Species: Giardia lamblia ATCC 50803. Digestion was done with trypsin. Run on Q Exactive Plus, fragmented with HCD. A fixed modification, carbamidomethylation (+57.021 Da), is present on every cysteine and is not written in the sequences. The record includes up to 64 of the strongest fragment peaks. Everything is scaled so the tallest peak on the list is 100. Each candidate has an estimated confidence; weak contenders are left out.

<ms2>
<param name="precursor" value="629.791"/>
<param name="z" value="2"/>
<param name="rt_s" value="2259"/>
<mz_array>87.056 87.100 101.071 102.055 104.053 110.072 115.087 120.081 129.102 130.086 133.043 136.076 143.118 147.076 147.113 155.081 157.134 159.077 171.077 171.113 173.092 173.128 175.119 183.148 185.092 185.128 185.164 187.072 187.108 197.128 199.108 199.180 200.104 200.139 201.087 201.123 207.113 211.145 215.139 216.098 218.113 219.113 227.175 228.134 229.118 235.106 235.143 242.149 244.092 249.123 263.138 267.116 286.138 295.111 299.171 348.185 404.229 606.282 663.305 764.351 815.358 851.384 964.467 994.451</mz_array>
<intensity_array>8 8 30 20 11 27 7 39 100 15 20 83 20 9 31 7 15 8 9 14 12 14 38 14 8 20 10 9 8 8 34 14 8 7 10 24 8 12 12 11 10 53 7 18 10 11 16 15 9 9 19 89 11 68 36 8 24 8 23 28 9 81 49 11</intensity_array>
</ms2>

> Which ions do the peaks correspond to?
104.05 -> imm M | 136.08 -> imm Y | 175.12 -> y1 | 267.12 -> a2 | 295.11 -> b2 | 404.23 -> y4 | 606.28 -> y6 | 663.31 -> y7 | 764.35 -> y8 | 851.38 -> y9 | 964.47 -> y10

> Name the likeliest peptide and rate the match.
YMISTGSDGTAR (very strong)

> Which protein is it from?
WD40 repeat protein (GL50803_0033762, A8BV56, Giardia intestinalis), residues 242 to 253.

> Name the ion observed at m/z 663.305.
Peak m/z 663.305 -> y7: the last 7 residues (GSDGTAR), charge 1+.